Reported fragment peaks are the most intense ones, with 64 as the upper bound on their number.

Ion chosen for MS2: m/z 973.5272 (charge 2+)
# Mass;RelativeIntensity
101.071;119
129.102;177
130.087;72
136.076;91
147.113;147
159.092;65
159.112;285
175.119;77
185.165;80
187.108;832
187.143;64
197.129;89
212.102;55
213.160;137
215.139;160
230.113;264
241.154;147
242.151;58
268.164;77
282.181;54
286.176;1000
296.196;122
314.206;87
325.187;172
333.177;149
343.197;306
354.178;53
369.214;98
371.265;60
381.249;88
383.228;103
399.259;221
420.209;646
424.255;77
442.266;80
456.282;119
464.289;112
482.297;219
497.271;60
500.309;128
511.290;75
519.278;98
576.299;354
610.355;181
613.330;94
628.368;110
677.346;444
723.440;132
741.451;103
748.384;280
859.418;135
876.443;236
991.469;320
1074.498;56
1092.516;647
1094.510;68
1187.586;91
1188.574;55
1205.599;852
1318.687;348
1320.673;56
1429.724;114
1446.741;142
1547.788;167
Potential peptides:
1. SVVLTQILTDQATGVSGEK, 0.99
PTMs: none; Chemical formula: C83H144N22O31; Monoisotopic mass: 1945.0368 Da; Matched intensity: 90%; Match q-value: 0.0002; Precursor neutral mass: 1945.040 Da; Order taken from the database: S1-V2, G17-E18
Fragment assignments: immonium Q = 101.071; y1-H2O = 129.102; y1-NH3 = 130.087; y1 = 147.113; a2 = 159.112; internal VL-CO = 185.165; b2 = 187.108; internal LT-CO = 187.143; internal LT-H2O = 197.129; internal TQ-H2O = 212.102; internal VL = 213.160; internal LT = 215.139; internal TQ = 230.113; internal QI = 242.151; b3-H2O = 268.164; b3 = 286.176; internal VLT-H2O = 296.196; internal VLT = 314.206; internal LTQ-H2O = 325.187; y3 = 333.177; internal LTQ = 343.197; a4 = 371.265; b4-H2O = 381.249; b4 = 399.259; y4 = 420.209; internal VLTQ = 442.266; internal LTQI = 456.282; b5-H2O = 482.297; b5 = 500.309; y5 = 519.278; y6 = 576.299; b6-H2O = 610.355; b6 = 628.368; y7 = 677.346; b7-H2O = 723.440; b7 = 741.451; y8 = 748.384; y9-NH3 = 859.418; y9 = 876.443; y10 = 991.469; y11-H2O = 1074.498; y11 = 1092.516; y12-H2O = 1187.586; y12-NH3 = 1188.574; y12 = 1205.599; y13 = 1318.687; y14-NH3 = 1429.724; y14 = 1446.741; y15 = 1547.788

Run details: Species of origin: Drosophila melanogaster. The proteins underwent trypsin digestion. The spectra come from Q Exactive, and fragmentation was by HCD.